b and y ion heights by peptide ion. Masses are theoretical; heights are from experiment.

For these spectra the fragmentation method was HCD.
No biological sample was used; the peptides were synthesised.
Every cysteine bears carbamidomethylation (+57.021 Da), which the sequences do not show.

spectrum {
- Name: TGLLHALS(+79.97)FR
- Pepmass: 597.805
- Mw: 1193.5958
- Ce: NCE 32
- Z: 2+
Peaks
159.076 <15> = b2
175.119 <23> = y1
272.160 <100> = b3
322.187 <47> = y2
385.245 <11> = b4
405.687 <17> = y6^2
462.229 <6> = y7^2
489.186 <5> = y3
522.303 <44> = b5
593.341 <32> = b6
673.307 <13> = y5
706.425 <6> = b7
810.366 <19> = y6
923.450 <6> = y7
}

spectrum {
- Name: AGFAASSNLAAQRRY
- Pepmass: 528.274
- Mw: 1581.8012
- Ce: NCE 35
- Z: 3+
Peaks
129.066 <4> = b2
182.081 <3> = y1
276.134 <21> = b3
338.182 <2> = y2
347.171 <4> = b4
439.254 <2> = y7^2
496.275 <3> = y8^2
539.791 <10> = y9^2
583.307 <45> = y10^2
618.826 <100> = y11^2
654.344 <99> = y12^2
727.879 <10> = y13^2
756.389 <15> = y14^2
}

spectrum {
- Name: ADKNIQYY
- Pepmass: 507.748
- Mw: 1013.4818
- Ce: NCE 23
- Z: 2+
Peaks
182.081 <83> = y1
187.071 <8> = b2
315.166 <3> = b3
335.680 <20> = b6^2
345.145 <100> = y2
417.211 <18> = b7^2
429.209 <5> = b4
473.203 <10> = y3
542.293 <23> = b5
670.352 <98> = b6
700.330 <1> = y5
828.425 <15> = y6
833.415 <63> = b7
943.452 <6> = y7
}

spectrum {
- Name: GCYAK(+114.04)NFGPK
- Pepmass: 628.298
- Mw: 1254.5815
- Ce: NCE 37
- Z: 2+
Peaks
147.113 <8> = y1
218.059 <100> = b2
244.166 <38> = y2
301.187 <60> = y3
381.123 <16> = b3
402.722 <2> = y6^2
438.240 <4> = y7^2
448.255 <54> = y4
452.160 <4> = b4
519.772 <6> = y8^2
562.298 <70> = y5
599.787 <2> = y9^2
694.298 <2> = b5
804.436 <49> = y6
875.473 <68> = y7
1038.537 <41> = y8
}

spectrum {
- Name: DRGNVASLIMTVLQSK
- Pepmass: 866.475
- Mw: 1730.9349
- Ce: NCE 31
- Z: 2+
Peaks
147.113 <11> = y1
234.145 <100> = y2
362.203 <44> = y3
463.756 <44> = b9^2
475.287 <78> = y4
574.356 <22> = y5
579.800 <33> = b11^2
675.404 <22> = y6
806.444 <33> = y7
808.961 <44> = y15^2
813.421 <44> = b8
926.505 <78> = b9
1057.546 <44> = b10
1158.594 <33> = b11
1257.662 <67> = b12
1370.746 <56> = b13
1498.805 <22> = b14
}

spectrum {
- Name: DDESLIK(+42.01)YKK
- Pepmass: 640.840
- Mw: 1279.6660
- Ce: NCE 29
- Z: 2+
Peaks
147.113 <49> = y1
231.061 <77> = b2
275.208 <22> = y2
360.104 <43> = b3
422.208 <4> = b7^2
438.271 <37> = y3
447.136 <30> = b4
461.292 <20> = y7^2
525.813 <59> = y8^2
560.220 <14> = b5
583.327 <39> = y9^2
608.377 <78> = y4
673.304 <9> = b6
721.461 <100> = y5
834.545 <58> = y6
843.409 <9> = b7
921.577 <96> = y7
1050.619 <29> = y8
1134.568 <3> = b9
}

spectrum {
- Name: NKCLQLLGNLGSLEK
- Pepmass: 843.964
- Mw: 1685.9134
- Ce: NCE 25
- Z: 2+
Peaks
147.113 <16> = y1
389.239 <9> = y3
403.176 <34> = b3
476.271 <10> = y4
516.260 <39> = b4
533.293 <30> = y5
644.318 <31> = b5
646.377 <13> = y6
706.390 <10> = b13^2
757.403 <36> = b6
760.420 <8> = y7
786.943 <38> = y14^2
817.441 <100> = y8
870.487 <55> = b7
927.508 <9> = b8
930.525 <68> = y9
1043.609 <59> = y10
1154.635 <16> = b10
1171.668 <35> = y11
1284.752 <35> = y12
}

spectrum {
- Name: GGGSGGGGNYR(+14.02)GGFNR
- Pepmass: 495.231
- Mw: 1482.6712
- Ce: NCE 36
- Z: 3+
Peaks
115.050 <17> = b2
172.072 <12> = b3
175.119 <9> = y1
259.104 <4> = b4
360.699 <2> = y6^2
442.230 <5> = y7^2
493.252 <3> = y4
499.252 <5> = y8^2
527.763 <13> = y9^2
550.273 <19> = y5
556.273 <33> = y10^2
584.784 <59> = y11^2
613.295 <100> = y12^2
656.811 <21> = y13^2
685.321 <11> = y14^2
}

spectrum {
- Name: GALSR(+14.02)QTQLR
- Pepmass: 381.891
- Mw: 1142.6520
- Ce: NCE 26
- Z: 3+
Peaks
129.066 <7> = b2
175.119 <3> = y1
288.203 <3> = y2
408.246 <3> = y6^2
416.262 <2> = y3
451.762 <62> = y7^2
485.277 <2> = b9^2
499.299 <8> = b5
508.304 <100> = y8^2
517.309 <3> = y4
543.823 <2> = y9^2
645.368 <2> = y5
728.405 <2> = b7
}